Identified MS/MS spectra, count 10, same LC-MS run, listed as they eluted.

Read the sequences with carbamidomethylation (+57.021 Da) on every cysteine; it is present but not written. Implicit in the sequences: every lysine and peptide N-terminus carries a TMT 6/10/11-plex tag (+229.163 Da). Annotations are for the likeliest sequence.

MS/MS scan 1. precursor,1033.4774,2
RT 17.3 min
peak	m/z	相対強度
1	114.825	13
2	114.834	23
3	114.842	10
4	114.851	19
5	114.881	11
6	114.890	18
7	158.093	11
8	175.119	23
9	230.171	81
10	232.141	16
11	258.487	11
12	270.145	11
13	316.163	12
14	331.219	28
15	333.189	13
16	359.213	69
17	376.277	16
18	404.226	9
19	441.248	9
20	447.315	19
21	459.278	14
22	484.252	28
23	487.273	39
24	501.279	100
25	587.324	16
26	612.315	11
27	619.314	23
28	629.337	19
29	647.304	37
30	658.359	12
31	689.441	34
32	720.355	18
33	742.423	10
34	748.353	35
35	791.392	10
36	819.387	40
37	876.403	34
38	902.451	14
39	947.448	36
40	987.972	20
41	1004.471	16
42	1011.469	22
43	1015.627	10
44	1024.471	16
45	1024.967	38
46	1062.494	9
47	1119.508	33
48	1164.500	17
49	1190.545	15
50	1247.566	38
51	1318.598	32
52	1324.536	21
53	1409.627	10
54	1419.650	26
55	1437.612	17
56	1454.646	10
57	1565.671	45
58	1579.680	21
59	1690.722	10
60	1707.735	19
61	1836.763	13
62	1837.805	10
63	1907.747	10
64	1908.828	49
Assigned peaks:
| m/z | ion |
|---|---|
| 175.119 | y1 +R |
| 232.141 | y2 +G |
| 333.189 | y3 +T |
| 404.226 | y4 +A |
| 501.279 | y5 +P |
| 629.337 | y6 +Q |
| 742.423 | y7 +L |
| 902.451 | y8 +C |
| 1062.494 | y9 +C |
| 1119.508 | y10 +G |
| 1190.545 | y11 +A |
| 1247.566 | y12 +G |
| 1318.598 | y13 +A |
| 1419.650 | y14 +T |
| 1579.680 | y15 +C |
| 1707.735 | y16 +Q |
| 359.213 | b1 +E |
| 487.273 | b2 +Q |
| 647.304 | b3 +C |
| 748.353 | b4 +T |
| 819.387 | b5 +A |
| 876.403 | b6 +G |
| 947.448 | b7 +A |
| 1004.471 | b8 +G |
| 1164.500 | b9 +C |
| 1324.536 | b10 +C |
| 1437.612 | b11 +L |
| 1565.671 | b12 +Q |
| 158.093 | y1-NH3 |
| 316.163 | y3-NH3 |
| 484.252 | y5-NH3 |
| 612.315 | y6-NH3 |
| 1690.722 | y16-NH3 |
| 331.219 | a1 |
| 459.278 | a2 |
| 619.314 | a3 |
| 720.355 | a4 |
| 791.392 | a5 |
| 1409.627 | a11 |
| 1024.471 | parent-H2O 2+ |
| 1024.967 | parent-NH3 2+ |
| 270.145 | int(PAT) |
| 230.171 | cleaved tag |
ID: EQCTAGAGCCLQPATGR
Chance of being right: 99%
Modified residues: only the fixed ones | Elemental formula: C78[13C]4H137N26[15N]O29S3 | Intensity explained: 76% | Cleavages seen: 16 of 16

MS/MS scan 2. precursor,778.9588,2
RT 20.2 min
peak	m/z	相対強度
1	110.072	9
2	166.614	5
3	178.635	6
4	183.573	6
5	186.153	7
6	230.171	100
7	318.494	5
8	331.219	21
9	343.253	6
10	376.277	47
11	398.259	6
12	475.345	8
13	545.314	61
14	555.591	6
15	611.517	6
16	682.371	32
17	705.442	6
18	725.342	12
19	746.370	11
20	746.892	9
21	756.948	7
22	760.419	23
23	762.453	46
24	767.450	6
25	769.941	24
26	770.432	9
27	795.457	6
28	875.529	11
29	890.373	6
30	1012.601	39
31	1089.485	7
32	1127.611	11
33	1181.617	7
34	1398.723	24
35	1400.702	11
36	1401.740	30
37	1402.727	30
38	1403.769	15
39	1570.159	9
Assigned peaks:
| m/z | ion |
|---|---|
| 376.277 | y1 +K |
| 475.345 | y2 +V |
| 705.442 | y4 +TE |
| 762.453 | y5 +G |
| 875.529 | y6 +L |
| 1012.601 | y7 +H |
| 1127.611 | y8 +D |
| 331.219 | b1 +T |
| 545.314 | b3 +VD |
| 682.371 | b4 +H |
| 795.457 | b5 +L |
| 769.941 | parent-H2O 2+ |
| 770.432 | parent-NH3 2+ |
| 110.072 | imm H |
| 230.171 | cleaved tag |
ID: TVDHLGTEVK
Chance of being right: 99%
Modified residues: only the fixed ones | Elemental formula: C63[13C]8H119N15[15N]2O21 | Intensity explained: 62% | Cleavages seen: 8 of 9

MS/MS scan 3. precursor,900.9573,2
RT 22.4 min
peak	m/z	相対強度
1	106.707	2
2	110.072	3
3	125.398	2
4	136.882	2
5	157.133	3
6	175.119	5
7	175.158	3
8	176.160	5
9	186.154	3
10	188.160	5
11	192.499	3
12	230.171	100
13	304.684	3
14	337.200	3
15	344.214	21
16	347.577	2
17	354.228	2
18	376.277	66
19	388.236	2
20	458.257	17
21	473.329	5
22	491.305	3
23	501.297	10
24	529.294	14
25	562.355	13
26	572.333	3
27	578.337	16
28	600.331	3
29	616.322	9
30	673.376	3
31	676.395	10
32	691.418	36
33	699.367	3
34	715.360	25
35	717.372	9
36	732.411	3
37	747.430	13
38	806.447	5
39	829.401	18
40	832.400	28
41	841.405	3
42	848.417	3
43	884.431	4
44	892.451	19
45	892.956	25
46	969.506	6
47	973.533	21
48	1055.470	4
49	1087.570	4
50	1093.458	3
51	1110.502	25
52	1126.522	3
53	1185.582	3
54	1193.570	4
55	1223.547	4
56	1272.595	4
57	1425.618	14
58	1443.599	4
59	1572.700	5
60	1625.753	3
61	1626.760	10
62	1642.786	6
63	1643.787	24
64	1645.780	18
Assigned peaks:
| m/z | ion |
|---|---|
| 376.277 | y1 +K |
| 491.305 | y2 +D |
| 578.337 | y3 +S |
| 691.418 | y4 +L |
| 806.447 | y5 +D |
| 969.506 | y6 +Y |
| 1185.582 | y8 +TD |
| 344.214 | b1 +N |
| 458.257 | b2 +N |
| 529.294 | b3 +A |
| 616.322 | b4 +S |
| 717.372 | b5 +T |
| 832.400 | b6 +D |
| 1110.502 | b8 +YD |
| 1425.618 | b11 +LSD |
| 699.367 | b5-H2O |
| 1093.458 | b8-NH3 |
| 501.297 | a3 |
| 892.451 | parent-NH3 2+ |
| 230.171 | cleaved tag |
| 892.956 | parent-NH3 2+ M+1 |
ID: NNASTDYDLSDK
Chance of being right: 99%
Modified residues: only the fixed ones | Elemental formula: C70[13C]8H123N17[15N]2O29 | Intensity explained: 62% | Cleavages seen: 11 of 11
Likely also present: NQQDNPEANWK, charge 2, m/z 901.46; its peaks: y2 562.355, b3 600.331, y3 676.395, b4 715.360, b5 829.401, y6 973.533, y7 1087.570

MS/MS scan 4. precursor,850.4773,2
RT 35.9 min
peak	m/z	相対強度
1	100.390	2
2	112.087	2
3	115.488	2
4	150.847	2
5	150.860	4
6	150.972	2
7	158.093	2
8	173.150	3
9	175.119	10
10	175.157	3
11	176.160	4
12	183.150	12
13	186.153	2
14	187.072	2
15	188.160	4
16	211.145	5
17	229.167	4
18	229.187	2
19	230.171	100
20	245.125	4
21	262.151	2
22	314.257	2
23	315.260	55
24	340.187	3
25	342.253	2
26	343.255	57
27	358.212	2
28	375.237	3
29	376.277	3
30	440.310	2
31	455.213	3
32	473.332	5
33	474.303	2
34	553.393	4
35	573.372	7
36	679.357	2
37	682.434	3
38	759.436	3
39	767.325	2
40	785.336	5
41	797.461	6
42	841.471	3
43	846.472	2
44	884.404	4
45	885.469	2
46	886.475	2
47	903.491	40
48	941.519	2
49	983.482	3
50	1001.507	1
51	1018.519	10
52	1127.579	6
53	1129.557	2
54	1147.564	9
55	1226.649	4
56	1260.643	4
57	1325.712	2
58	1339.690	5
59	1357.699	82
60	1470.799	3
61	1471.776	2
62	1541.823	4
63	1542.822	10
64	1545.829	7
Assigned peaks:
| m/z | ion |
|---|---|
| 175.119 | y1 +R |
| 262.151 | y2 +S |
| 375.237 | y3 +L |
| 474.303 | y4 +V |
| 573.372 | y5 +V |
| 759.436 | y7 +GE |
| 846.472 | y8 +S |
| 903.491 | y9 +G |
| 1018.519 | y10 +D |
| 1147.564 | y11 +E |
| 1260.643 | y12 +I |
| 1357.699 | y13 +P |
| 679.357 | y13 2+ |
| 343.255 | b1 +I |
| 440.310 | b2 +P |
| 553.393 | b3 +I |
| 682.434 | b4 +E |
| 797.461 | b5 +D |
| 941.519 | b7 +GS |
| 1127.579 | b9 +GE |
| 1226.649 | b10 +V |
| 1325.712 | b11 +V |
| 158.093 | y1-NH3 |
| 245.125 | y2-NH3 |
| 358.212 | y3-NH3 |
| 886.475 | y9-NH3 |
| 1129.557 | y11-H2O |
| 1339.690 | y13-H2O |
| 315.260 | a1 |
| 841.471 | parent-H2O 2+ |
| 183.150 | int(PI-CO) |
| 187.072 | int(GE) |
| 211.145 | int(PI) |
| 340.187 | int(PIE) |
| 455.213 | int(PIED) |
| 112.087 | imm R-NH3 |
| 230.171 | cleaved tag |
ID: IPIEDGSGEVVLSR
Chance of being right: 99%
Modified residues: only the fixed ones | Elemental formula: C71[13C]4H127N18[15N]O25 | Intensity explained: 84% | Cleavages seen: 12 of 13

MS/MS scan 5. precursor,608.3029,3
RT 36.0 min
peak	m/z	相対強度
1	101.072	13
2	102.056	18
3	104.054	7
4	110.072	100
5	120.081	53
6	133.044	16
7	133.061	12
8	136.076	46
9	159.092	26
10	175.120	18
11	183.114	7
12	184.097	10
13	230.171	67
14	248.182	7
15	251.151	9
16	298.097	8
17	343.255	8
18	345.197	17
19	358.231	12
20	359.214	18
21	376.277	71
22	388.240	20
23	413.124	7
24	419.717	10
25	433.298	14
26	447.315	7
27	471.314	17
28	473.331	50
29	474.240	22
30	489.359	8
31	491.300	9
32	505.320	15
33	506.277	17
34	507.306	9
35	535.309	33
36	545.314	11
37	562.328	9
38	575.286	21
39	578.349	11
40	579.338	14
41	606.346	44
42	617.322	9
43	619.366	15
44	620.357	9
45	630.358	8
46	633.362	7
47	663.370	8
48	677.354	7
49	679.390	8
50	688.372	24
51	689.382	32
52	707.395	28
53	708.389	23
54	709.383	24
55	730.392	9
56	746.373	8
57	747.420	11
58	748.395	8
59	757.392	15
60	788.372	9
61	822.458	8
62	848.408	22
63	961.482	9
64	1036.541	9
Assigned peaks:
| m/z | ion |
|---|---|
| 376.277 | y1 +K |
| 473.331 | y2 +P |
| 633.362 | y3 +C |
| 748.395 | y4 +D |
| 359.214 | b1 +E |
| 474.240 | b2 +D |
| 788.372 | b4 +WQ |
| 101.072 | imm Q |
| 102.056 | imm E |
| 133.044 | imm C(cam) |
| 159.092 | imm W |
| 230.171 | cleaved tag |
ID: EDWQTWDCPK
Chance of being right: 99%
Modified residues: only the fixed ones | Elemental formula: C76[13C]8H121N17[15N]2O24S | Intensity explained: 27% | Cleavages seen: 7 of 9

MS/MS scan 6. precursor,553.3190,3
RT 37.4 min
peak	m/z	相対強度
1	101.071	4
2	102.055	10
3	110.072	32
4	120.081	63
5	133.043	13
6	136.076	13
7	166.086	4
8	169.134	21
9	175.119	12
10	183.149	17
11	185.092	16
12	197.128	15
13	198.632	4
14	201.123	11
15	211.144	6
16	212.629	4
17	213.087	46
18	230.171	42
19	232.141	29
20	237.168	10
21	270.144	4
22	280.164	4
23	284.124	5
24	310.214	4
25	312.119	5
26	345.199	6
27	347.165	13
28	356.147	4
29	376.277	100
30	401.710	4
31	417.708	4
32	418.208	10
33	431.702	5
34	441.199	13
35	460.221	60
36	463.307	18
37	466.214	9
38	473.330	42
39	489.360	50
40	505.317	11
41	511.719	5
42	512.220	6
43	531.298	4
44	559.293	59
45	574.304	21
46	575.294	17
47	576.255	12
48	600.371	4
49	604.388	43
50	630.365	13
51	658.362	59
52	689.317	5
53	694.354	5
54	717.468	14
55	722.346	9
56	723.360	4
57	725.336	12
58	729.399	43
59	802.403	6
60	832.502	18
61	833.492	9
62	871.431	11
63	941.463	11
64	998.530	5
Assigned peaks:
| m/z | ion |
|---|---|
| 376.277 | y1 +K |
| 489.360 | y2 +L |
| 604.388 | y3 +D |
| 717.468 | y4 +L |
| 832.502 | y5 +D |
| 345.199 | b1 +D |
| 460.221 | b2 +D |
| 559.293 | b3 +V |
| 658.362 | b4 +V |
| 729.399 | b5 +A |
| 531.298 | a3 |
| 630.365 | a4 |
| 185.092 | int(PD-CO) |
| 213.087 | int(PD) |
| 284.124 | int(APD) |
| 441.199 | int(PDLD) |
| 230.171 | cleaved tag |
ID: DDVVAPDLDLK
Chance of being right: 99%
Modified residues: only the fixed ones | Elemental formula: C68[13C]8H126N14[15N]2O24 | Intensity explained: 52% | Cleavages seen: 10 of 10

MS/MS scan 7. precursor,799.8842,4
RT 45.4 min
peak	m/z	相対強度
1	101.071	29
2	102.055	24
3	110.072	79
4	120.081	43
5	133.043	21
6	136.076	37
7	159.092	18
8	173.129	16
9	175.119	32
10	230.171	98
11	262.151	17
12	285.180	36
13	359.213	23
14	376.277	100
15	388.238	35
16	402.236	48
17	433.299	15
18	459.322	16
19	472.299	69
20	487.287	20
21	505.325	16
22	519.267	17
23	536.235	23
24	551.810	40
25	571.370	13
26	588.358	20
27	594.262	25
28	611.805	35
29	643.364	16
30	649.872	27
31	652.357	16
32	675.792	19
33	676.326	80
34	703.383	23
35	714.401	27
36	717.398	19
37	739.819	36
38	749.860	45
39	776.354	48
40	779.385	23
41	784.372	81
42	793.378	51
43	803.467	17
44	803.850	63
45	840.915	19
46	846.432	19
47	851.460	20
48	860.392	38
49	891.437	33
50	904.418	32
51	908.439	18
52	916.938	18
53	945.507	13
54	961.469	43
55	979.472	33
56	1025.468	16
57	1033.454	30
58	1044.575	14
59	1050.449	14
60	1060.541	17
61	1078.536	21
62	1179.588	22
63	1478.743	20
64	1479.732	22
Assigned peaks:
| m/z | ion |
|---|---|
| 376.277 | y1 +K |
| 652.357 | y3 +EM[+15.9949] |
| 1025.468 | y6 +DEE |
| 643.364 | b4 |
| 714.401 | b5 +A |
| 851.460 | b6 +H |
| 519.267 | b8 2+ +GE |
| 611.805 | b10 2+ +GQ |
| 676.326 | b11 2+ +E |
| 749.860 | b12 2+ +F |
| 793.378 | b13 2+ +S |
| 588.358 | y3-CH4SO |
| 717.398 | y4-CH4SO |
| 961.469 | y6-CH4SO |
| 1060.541 | y7-CH4SO |
| 784.372 | b13-H2O 2+ |
| 840.915 | b14-H2O 2+ |
| 388.238 | a2 |
| 101.071 | imm Q |
| 102.055 | imm E |
| 110.072 | imm H |
| 120.081 | imm F |
| 133.043 | imm C(cam) |
| 230.171 | cleaved tag |
ID: ADVQAHGEGQEFSITCLVDEEEM[+15.9949]K
Chance of being right: 90%
Modified residues: oxidation on M23 | Elemental formula: C129[13C]8H216N32[15N]2O49S2 | Intensity explained: 47% | Cleavages seen: 11 of 23

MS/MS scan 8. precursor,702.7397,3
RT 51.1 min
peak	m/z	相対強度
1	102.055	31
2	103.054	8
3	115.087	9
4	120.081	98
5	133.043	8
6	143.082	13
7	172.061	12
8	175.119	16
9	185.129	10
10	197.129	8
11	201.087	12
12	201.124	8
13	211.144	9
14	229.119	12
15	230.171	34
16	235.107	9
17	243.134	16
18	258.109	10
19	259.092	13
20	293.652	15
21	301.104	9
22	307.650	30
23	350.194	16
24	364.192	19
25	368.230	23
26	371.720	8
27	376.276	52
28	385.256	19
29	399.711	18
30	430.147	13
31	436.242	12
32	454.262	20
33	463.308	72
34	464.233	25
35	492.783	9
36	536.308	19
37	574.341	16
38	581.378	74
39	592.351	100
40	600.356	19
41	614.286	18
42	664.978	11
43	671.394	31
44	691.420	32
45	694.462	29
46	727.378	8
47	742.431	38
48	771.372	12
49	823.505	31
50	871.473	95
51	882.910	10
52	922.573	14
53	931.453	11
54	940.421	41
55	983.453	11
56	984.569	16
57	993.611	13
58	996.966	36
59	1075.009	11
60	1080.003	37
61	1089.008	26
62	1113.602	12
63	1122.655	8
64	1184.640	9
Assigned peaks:
| m/z | ion |
|---|---|
| 175.119 | y1 +R |
| 385.256 | y3 +PI |
| 581.378 | y5 +PV |
| 694.462 | y6 +L |
| 823.505 | y7 +E |
| 922.573 | y8 +V |
| 993.611 | y9 +A |
| 1122.655 | y10 +E |
| 600.356 | b3 +LQE |
| 671.394 | b4 +A |
| 742.431 | b5 +A |
| 871.473 | b6 +E |
| 1113.602 | b8 +LE |
| 1184.640 | b9 +A |
| 368.230 | y3-NH3 |
| 102.055 | imm E |
| 230.171 | cleaved tag |
ID: LQEAAELEAVELPVPIR
Chance of being right: 99%
Modified residues: only the fixed ones | Elemental formula: C92[13C]4H161N22[15N]O29 | Intensity explained: 34% | Cleavages seen: 12 of 16

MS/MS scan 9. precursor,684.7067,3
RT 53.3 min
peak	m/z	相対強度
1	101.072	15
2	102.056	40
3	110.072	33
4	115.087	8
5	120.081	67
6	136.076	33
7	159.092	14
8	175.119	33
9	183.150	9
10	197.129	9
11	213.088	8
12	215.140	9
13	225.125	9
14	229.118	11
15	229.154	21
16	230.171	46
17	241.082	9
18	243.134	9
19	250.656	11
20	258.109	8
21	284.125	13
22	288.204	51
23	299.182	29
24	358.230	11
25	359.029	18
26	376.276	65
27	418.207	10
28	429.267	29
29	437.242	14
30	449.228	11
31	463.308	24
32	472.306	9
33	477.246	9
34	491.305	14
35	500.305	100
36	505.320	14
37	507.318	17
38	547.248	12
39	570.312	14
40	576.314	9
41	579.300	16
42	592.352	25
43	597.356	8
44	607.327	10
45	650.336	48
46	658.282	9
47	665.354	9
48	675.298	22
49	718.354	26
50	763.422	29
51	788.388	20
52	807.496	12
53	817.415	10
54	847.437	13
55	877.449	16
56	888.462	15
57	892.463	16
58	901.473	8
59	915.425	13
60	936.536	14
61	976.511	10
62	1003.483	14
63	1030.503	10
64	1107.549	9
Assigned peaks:
| m/z | ion |
|---|---|
| 175.119 | y1 +R |
| 288.204 | y2 +I |
| 718.354 | y5 +WED |
| 817.415 | y6 +V |
| 888.462 | y7 +A |
| 1003.483 | y8 +D |
| 358.230 | b1 +Q |
| 429.267 | b2 +A |
| 500.305 | b3 +A |
| 597.356 | b4 +P |
| 807.496 | b6 +PI |
| 936.536 | b7 +E |
| 472.306 | a3 |
| 437.242 | int(PPIE) |
| 665.354 | int(PPIELD) |
| 101.072 | imm Q |
| 102.056 | imm E |
| 159.092 | imm W |
| 230.171 | cleaved tag |
ID: QAAPPIELDAVWEDIR
Chance of being right: 99%
Modified residues: only the fixed ones | Elemental formula: C90[13C]4H147N22[15N]O28 | Intensity explained: 37% | Cleavages seen: 12 of 15

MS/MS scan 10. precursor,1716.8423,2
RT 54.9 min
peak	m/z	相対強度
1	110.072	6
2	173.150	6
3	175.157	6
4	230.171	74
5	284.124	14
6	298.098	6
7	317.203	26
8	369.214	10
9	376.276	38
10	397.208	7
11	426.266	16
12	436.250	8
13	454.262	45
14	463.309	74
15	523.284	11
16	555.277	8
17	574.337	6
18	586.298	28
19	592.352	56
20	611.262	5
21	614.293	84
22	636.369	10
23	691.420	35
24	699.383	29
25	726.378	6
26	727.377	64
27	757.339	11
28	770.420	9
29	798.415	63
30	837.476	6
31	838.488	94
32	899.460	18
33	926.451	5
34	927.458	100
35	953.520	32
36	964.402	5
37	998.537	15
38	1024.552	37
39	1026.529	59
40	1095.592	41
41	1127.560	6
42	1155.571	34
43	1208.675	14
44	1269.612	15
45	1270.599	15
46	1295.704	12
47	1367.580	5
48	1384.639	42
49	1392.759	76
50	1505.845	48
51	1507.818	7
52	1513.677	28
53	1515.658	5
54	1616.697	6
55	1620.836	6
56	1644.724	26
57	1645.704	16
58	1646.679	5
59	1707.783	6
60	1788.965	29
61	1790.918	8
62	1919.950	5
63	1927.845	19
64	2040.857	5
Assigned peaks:
| m/z | ion |
|---|---|
| 376.276 | y1 +K |
| 463.309 | y2 +S |
| 592.352 | y3 +E |
| 691.420 | y4 +V |
| 838.488 | y5 +F |
| 953.520 | y6 +D |
| 1024.552 | y7 +A |
| 1095.592 | y8 +A |
| 1208.675 | y9 +L |
| 1295.704 | y10 +S |
| 1392.759 | y11 +P |
| 1505.845 | y12 +L |
| 1788.965 | y15 +PAD |
| 317.203 | b1 +S |
| 454.262 | b2 +H |
| 614.293 | b3 +C |
| 727.377 | b4 +I |
| 798.415 | b5 +A |
| 927.458 | b6 +E |
| 1026.529 | b7 +V |
| 1155.571 | b8 +E |
| 1269.612 | b9 +N |
| 1384.639 | b10 +D |
| 1513.677 | b11 +E |
| 1644.724 | b12 +M |
| 1927.845 | b15 +PAD |
| 574.337 | y3-H2O |
| 436.250 | b2-H2O |
| 426.266 | a2 |
| 586.298 | a3 |
| 699.383 | a4 |
| 770.420 | a5 |
| 899.460 | a6 |
| 998.537 | a7 |
| 284.124 | int(PAD) |
| 298.098 | int(HC) |
| 369.214 | int(PSLA) |
| 397.208 | int(PADL) |
| 555.277 | int(PSLAAD) |
| 110.072 | imm H |
| 230.171 | cleaved tag |
ID: SHCIAEVENDEMPADLPSLAADFVESK
Chance of being right: 99%
Modified residues: only the fixed ones | Elemental formula: C142[13C]8H236N34[15N]2O51S2 | Intensity explained: 90% | Cleavages seen: 24 of 26

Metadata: Biological source: Homo sapiens. Quantitative proteomics comparing synovial tissue from rheumatoid arthritis and osteoarthritis patients undergoing joint replacement. Patient samples were pooled into three groups per disease, TMT-labelled, combined into one multiplex and fractionated by high pH reversed phase; each run is one fraction of the mixed sample. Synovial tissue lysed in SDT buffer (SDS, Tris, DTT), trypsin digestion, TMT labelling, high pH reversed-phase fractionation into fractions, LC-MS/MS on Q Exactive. The peptides result from digestion with trypsin. The mass spectrometer used was Q Exactive, with HCD as the fragmentation method.